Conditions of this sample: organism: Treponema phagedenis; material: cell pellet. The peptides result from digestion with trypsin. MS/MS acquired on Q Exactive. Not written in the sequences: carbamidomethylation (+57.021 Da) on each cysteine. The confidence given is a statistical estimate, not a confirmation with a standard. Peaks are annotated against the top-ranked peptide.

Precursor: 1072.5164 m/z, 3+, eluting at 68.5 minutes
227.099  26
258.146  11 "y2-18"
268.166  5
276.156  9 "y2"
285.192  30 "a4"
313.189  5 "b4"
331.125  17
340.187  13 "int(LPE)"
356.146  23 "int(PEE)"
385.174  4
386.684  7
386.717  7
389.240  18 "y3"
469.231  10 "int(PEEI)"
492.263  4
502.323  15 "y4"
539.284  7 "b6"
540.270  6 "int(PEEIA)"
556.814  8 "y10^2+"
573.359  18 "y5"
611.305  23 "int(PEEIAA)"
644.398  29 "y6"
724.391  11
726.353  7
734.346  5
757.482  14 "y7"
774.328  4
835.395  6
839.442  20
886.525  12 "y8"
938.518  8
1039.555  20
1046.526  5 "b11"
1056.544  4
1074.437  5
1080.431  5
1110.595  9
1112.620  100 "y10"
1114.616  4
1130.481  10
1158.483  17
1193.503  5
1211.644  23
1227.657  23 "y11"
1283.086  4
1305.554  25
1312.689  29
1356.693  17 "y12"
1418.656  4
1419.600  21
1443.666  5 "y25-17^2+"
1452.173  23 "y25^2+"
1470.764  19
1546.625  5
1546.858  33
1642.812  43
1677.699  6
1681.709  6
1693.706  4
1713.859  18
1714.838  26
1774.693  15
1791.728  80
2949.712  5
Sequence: AGALPEIAGEHTCYFNQEDPEEIAAIIEK (90%)
PTMs: only the fixed ones; Chemical formula: C141H215N35O49S; Monoisotopic mass: 3214.5129 Da; Precursor mass error: +4.5 ppm; Share of listed intensity explained: 43%; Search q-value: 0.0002; Observed mass: 3214.527 Da; Order not shown by the fragments: A1-L4, P5-E6, I7-H11, T12-Q17, P20-E21, E28-K29